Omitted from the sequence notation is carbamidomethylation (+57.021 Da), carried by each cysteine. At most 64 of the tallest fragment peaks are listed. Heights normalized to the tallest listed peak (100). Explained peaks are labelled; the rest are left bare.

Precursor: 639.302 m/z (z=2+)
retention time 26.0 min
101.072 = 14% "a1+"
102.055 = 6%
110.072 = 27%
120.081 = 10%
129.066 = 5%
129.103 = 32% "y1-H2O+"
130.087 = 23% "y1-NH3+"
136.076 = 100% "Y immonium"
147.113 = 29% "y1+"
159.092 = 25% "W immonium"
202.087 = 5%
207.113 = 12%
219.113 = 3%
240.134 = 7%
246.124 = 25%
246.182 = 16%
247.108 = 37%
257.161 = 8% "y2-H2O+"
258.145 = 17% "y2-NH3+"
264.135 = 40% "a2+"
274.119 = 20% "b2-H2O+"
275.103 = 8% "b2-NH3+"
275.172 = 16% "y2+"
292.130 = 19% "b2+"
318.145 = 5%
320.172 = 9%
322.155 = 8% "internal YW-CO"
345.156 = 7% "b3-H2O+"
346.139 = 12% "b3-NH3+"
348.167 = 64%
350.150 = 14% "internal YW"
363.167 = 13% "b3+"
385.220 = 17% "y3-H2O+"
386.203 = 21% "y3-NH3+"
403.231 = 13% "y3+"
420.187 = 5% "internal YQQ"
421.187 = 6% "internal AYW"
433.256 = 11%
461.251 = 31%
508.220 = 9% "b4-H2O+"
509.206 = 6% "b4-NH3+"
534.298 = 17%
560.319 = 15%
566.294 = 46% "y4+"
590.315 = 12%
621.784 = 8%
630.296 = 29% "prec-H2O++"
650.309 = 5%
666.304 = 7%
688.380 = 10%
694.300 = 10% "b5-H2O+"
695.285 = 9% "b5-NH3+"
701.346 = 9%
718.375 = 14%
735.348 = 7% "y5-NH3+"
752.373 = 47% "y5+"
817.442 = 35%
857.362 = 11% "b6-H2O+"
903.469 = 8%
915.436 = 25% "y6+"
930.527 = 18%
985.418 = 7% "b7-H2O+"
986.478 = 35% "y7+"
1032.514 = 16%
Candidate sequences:
  QYAYWYQQK [0.99]
Modifications: none
Share of listed intensity explained: 61%
Protein: Immunoglobulin lambda variable 3-25 (IGLV3-25, P01717)
Position in protein: 49-57
Observed mass: 1276.589 Da
Order not shown by the fragments: Q1-Y2

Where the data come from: Taxon: Homo sapiens. Proteins were cut into peptides with trypsin. Fragment ions were generated by HCD.